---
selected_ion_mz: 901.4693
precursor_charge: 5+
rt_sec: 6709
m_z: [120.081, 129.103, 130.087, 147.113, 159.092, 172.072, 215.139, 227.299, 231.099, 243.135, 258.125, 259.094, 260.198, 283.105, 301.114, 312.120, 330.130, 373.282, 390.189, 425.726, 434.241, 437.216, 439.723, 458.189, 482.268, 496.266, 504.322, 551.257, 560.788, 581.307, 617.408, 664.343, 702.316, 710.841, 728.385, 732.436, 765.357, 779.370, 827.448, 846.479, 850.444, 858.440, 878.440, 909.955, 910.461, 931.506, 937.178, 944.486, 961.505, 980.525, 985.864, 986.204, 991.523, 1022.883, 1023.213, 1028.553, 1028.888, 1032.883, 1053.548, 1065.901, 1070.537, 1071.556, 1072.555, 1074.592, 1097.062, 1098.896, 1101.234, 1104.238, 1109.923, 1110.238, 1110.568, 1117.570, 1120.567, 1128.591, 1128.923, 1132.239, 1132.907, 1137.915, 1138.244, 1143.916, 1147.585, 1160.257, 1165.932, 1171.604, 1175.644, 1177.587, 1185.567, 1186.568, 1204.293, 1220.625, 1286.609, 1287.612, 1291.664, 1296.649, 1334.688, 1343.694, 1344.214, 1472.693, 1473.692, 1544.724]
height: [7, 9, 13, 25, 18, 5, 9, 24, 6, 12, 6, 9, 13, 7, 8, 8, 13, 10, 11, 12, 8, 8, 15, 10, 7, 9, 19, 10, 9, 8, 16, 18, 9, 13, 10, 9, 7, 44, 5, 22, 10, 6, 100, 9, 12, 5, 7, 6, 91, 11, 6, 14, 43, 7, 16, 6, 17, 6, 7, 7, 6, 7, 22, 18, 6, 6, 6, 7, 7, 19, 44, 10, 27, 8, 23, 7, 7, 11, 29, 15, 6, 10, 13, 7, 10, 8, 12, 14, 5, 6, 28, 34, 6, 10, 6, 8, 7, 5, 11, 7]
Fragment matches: y1 147.113, y2 260.198, y3 373.282, y4 504.322, y5 617.408, y6 732.436, y7 846.479, y8 961.505, y9 1074.592, y10 1175.644, y16^2 909.955, y26^3 985.864, y27^3 1028.553, y30^3 1128.591, y31^3 1171.604, b4 437.216, b5 551.257, b6 664.343, b7 779.370, b7^2 390.189, b8 878.440, b8^2 439.723, b9 991.523, b9^2 496.266, b10 1120.567, b10^2 560.788, b11 1177.587, b13^2 710.841, b30^3 1110.238, b31^3 1143.916, y1-H2O 129.103, y1-NH3 130.087, y8-NH3 944.486, b24-NH3^2 1334.688, a8 850.444, int. GN 172.072, int. IT 215.139, int. LE 243.135, int. EGN-H2O 283.105, int. EGN 301.114, int. LDND 458.189, imm(F) 120.081, y16^2 M+1 910.461, y26^3 M+1 986.204, y27^3 M+1 1028.888, b30^3 M+1 1110.568, y30^3 M+1 1128.923
Proposed sequence: LGEHNIDVLEGNEQFINAAK(me2)IITHPNFNGNTLDNDIMLIK, medium
Neutral mass: 4502.310 Da

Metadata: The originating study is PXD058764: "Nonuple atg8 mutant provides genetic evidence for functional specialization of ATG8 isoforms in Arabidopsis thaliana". The sample was obtained from Arabidopsis thaliana. Conditions of this sample: strain: Col-0; material: seedlings, 7-day-old; extract: streptavidin pull-down of biotinylated proteins, on-bead trypsin digest. The digest was prepared with trypsin. Run on Orbitrap Exploris 480, fragmented with HCD.